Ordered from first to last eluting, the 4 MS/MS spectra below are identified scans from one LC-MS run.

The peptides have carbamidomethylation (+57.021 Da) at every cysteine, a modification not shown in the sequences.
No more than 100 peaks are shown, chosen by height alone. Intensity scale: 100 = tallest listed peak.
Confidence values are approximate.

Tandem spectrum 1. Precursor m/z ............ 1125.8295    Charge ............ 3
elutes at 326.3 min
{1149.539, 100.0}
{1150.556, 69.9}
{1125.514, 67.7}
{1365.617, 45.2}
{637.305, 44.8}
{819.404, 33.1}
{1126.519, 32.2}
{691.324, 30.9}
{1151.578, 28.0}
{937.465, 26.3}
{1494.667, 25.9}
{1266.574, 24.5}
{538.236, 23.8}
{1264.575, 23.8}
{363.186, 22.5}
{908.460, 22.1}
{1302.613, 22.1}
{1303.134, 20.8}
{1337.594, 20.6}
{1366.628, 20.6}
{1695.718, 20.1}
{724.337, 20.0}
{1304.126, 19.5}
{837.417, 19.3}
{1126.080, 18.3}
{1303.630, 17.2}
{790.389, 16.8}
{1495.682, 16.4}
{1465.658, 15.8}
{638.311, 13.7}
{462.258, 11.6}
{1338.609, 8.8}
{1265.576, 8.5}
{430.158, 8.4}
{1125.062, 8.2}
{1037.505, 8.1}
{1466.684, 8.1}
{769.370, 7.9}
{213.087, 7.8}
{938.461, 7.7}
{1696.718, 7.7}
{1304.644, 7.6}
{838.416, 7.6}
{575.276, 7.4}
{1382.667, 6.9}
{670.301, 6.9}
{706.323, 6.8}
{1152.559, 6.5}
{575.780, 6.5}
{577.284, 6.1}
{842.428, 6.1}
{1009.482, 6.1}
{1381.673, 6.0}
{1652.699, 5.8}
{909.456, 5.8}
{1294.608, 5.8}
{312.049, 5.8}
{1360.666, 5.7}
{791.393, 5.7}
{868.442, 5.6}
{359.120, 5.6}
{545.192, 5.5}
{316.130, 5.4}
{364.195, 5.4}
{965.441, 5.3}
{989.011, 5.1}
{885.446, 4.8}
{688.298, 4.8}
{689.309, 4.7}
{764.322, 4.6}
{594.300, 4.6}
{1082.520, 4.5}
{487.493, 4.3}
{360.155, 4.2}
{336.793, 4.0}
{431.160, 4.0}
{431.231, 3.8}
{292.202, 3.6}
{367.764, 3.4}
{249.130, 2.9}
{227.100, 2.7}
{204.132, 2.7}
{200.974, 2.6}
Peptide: [+43.0058]-ASAGHAVSIAQDDAGADDWETDPDFVNDVSEK
How sure: very high
PTMs: carbamylation on the N-terminus | Share of listed intensity explained: 60% | Cleavages seen: 19 of 31 | Order taken from the database: A1-A6, Q11-D13, G15-A16, P23-D24, S30-K32
Peak assignments:
- 363.186: y3
- 462.258: y4
- 577.284: y5
- 691.324: y6
- 790.389: y7
- 937.465: y8
- 1149.539: y10
- 575.276: y10++
- 1264.575: y11
- 1365.617: y12
- 1494.667: y13
- 538.236: b6
- 637.305: b7
- 724.337: b8
- 837.417: b9
- 908.460: b10
- 1266.574: b13
- 1337.594: b14
- 1465.658: b16
- 1695.718: b18
- 706.323: b8-H2O
- 819.404: b9-H2O
- 213.087: DP internal
- 316.130: WE internal
- 359.120: QDD internal
- 360.155: PDF internal
- 430.158: AQDD internal
- 688.298: PDFVND internal
- 431.160: AQDD internal M+1
- 575.780: y10++ M+1
- 638.311: b7 M+1
- 791.393: y7 M+1
- 838.416: b9 M+1
- 909.456: b10 M+1
- 938.461: y8 M+1
- 1265.576: y11 M+1
- 1338.609: b14 M+1
- 1366.628: y12 M+1
- 1495.682: y13 M+1
- 1696.718: b18 M+1

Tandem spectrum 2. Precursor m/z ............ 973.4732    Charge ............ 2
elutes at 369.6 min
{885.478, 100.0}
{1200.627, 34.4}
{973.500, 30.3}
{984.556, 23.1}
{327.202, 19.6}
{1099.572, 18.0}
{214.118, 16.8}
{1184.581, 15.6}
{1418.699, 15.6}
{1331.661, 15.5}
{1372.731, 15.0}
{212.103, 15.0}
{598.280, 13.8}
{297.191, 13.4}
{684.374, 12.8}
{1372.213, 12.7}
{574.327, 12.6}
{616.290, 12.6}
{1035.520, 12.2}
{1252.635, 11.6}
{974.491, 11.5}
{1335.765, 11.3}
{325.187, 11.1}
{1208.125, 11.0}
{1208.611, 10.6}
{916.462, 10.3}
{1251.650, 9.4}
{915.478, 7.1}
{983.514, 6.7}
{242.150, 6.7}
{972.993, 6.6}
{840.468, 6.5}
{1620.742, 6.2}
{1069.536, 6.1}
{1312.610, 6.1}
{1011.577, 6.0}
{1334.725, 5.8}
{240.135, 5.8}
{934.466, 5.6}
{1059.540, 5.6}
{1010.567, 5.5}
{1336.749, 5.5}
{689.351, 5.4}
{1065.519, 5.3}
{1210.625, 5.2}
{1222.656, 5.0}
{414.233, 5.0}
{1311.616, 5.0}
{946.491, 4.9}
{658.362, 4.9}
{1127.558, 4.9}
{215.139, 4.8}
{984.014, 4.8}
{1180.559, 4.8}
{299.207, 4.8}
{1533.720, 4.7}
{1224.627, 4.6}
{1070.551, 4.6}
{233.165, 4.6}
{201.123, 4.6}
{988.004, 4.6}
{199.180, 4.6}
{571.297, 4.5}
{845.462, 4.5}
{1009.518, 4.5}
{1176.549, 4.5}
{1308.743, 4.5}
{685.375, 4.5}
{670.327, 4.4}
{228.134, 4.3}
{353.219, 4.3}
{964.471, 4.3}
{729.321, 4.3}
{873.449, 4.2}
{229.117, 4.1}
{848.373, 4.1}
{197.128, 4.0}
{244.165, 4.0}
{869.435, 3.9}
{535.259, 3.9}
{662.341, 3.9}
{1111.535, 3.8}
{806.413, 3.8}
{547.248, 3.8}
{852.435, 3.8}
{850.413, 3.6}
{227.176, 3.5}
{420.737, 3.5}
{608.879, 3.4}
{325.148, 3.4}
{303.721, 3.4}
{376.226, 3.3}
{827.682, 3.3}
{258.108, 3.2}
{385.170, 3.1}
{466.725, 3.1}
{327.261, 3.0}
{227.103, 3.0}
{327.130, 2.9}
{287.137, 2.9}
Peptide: [+42.0106]-GLLSDSMTDVPVDTGVAAR
How sure: high
PTMs: acetylation on the N-terminus | Share of listed intensity explained: 30% | Cleavages seen: 10 of 18 | Order taken from the database: G1-L3, P11-V12, T14-R19
Peak assignments:
- 574.327: y6
- 689.351: y7
- 885.478: y9
- 984.556: y10
- 1099.572: y11
- 1200.627: y12
- 1331.661: y13
- 1418.699: y14
- 1533.720: y15
- 1620.742: y16
- 964.471: parent-H2O++
- 228.134: GVA internal
- 242.150: VAA internal

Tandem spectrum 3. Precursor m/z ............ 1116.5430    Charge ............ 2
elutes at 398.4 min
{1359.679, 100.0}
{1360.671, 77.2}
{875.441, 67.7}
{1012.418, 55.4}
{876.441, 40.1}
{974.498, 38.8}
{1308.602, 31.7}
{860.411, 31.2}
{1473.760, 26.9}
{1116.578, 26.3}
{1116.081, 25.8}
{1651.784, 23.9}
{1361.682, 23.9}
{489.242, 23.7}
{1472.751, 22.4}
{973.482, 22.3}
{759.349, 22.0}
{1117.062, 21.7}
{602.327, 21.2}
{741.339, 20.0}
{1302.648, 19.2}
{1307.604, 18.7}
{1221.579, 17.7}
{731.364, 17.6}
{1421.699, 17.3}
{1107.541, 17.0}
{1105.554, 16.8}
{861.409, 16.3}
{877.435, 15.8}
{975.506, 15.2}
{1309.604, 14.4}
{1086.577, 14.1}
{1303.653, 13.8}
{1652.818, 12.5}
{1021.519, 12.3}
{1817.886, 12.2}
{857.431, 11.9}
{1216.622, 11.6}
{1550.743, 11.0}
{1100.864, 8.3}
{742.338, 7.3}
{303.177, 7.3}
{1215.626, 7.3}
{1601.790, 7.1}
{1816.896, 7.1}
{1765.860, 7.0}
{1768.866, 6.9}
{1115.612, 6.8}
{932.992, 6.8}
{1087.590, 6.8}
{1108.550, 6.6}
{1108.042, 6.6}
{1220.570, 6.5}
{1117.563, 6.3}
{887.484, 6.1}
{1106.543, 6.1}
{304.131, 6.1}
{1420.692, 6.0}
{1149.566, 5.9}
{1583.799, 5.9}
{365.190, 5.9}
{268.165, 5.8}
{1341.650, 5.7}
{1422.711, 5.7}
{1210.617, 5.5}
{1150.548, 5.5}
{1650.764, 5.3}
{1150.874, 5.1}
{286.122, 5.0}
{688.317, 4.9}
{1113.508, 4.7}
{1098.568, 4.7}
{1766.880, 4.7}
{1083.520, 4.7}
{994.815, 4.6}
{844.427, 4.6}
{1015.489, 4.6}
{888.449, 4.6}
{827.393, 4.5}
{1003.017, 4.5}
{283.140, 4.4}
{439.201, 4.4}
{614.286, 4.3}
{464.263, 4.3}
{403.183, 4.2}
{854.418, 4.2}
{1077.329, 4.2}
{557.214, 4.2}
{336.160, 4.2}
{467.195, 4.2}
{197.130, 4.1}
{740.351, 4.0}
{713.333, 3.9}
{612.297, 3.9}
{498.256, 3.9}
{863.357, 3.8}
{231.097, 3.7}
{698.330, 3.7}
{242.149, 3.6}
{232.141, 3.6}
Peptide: IATETDQIGSEIIEELGEQR isolated at M+1
How sure: high
PTMs: none | Share of listed intensity explained: 45% | Cleavages seen: 12 of 19 | Order taken from the database: I1-E4, T5-Q7, G17-E18, Q19-R20
Peak assignments:
- 303.177: y2
- 489.242: y4
- 602.327: y5
- 731.364: y6
- 860.411: y7
- 973.482: y8
- 1086.577: y9
- 1215.626: y10
- 1302.648: y11
- 1359.679: y12
- 1472.751: y13
- 1816.896: y16
- 759.349: b7
- 1341.650: y12-H2O
- 1583.799: y14-NH3
- 1015.489: y18-NH3++
- 268.165: b3-H2O
- 498.256: b5-H2O
- 741.339: b7-H2O
- 854.418: b8-H2O
- 1107.541: parent-NH3++
- 403.183: ATET internal
- 742.338: b7-H2O M+1
- 861.409: y7 M+1
- 1087.590: y9 M+1
- 1108.042: parent-NH3++ M+1
- 1108.550: parent-NH3++ M+2
- 1216.622: y10 M+1
- 1303.653: y11 M+1
- 1360.671: y12 M+1
- 1361.682: y12 M+2
- 1473.760: y13 M+1
- 1817.886: y16 M+1

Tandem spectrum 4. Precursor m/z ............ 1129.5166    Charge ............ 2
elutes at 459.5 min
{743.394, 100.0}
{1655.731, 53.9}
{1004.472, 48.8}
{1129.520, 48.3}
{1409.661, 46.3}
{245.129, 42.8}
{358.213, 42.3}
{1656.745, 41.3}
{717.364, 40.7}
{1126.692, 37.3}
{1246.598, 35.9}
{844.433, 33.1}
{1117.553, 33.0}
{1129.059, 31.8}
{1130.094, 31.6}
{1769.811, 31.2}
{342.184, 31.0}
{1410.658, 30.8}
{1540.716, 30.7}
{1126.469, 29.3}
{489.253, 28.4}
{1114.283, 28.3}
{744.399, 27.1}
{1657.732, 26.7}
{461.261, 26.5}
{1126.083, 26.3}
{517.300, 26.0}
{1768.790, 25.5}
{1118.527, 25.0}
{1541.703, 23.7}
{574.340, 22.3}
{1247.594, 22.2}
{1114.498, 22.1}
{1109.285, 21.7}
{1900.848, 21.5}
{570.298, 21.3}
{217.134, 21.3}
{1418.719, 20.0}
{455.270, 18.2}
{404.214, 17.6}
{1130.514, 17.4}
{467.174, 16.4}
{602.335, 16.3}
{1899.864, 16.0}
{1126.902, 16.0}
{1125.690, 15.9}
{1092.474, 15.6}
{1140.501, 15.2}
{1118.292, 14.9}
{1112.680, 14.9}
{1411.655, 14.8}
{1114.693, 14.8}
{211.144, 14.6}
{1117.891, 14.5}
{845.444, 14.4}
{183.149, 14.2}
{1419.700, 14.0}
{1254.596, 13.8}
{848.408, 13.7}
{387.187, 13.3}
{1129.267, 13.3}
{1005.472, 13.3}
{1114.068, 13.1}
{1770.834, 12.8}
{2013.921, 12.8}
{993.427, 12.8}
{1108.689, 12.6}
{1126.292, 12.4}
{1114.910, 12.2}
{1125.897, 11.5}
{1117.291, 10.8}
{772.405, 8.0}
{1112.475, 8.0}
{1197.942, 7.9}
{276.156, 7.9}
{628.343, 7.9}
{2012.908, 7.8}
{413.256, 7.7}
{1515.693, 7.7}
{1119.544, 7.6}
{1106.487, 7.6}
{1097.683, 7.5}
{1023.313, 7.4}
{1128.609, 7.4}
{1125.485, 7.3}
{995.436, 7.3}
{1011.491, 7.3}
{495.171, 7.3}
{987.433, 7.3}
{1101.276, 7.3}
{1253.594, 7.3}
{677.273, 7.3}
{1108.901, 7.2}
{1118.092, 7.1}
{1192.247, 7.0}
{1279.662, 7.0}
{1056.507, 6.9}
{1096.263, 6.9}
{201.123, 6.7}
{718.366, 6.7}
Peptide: FPLMLDMYELCTPELQEK isolated at M+1
How sure: high
PTMs: only the fixed ones | Share of listed intensity explained: 53% | Cleavages seen: 14 of 17 | Order taken from the database: F1-P2, P13-E14, E17-K18
Peak assignments:
- 276.156: y2
- 404.214: y3
- 517.300: y4
- 743.394: y6
- 844.433: y7
- 1004.472: y8
- 1117.553: y9
- 1246.598: y10
- 1409.661: y11
- 1540.716: y12
- 1655.731: y13
- 1899.864: y15
- 245.129: b2
- 358.213: b3
- 489.253: b4
- 602.335: b5
- 717.364: b6
- 848.408: b7
- 1140.501: b9
- 1253.594: b10
- 387.187: y3-NH3
- 217.134: a2
- 461.261: a4
- 574.340: a5
- 183.149: PL-CO internal
- 211.144: PL internal
- 342.184: PLM internal
- 455.270: PLML internal
- 570.298: PLMLD internal
- 718.366: b6 M+1
- 744.399: y6 M+1
- 845.444: y7 M+1
- 1005.472: y8 M+1
- 1247.594: y10 M+1
- 1254.596: b10 M+1
- 1410.658: y11 M+1
- 1411.655: y11 M+2
- 1656.745: y13 M+1

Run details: Material from Homo sapiens was analysed. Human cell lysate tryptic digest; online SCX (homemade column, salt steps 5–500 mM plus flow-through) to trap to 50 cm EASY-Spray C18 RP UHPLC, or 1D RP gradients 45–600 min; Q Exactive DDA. Experimental condition: material: cell lysate tryptic digest; method: 1D RP UHPLC-MS/MS, 600 min gradient. The peptides result from digestion with trypsin. The fragmentation method was HCD.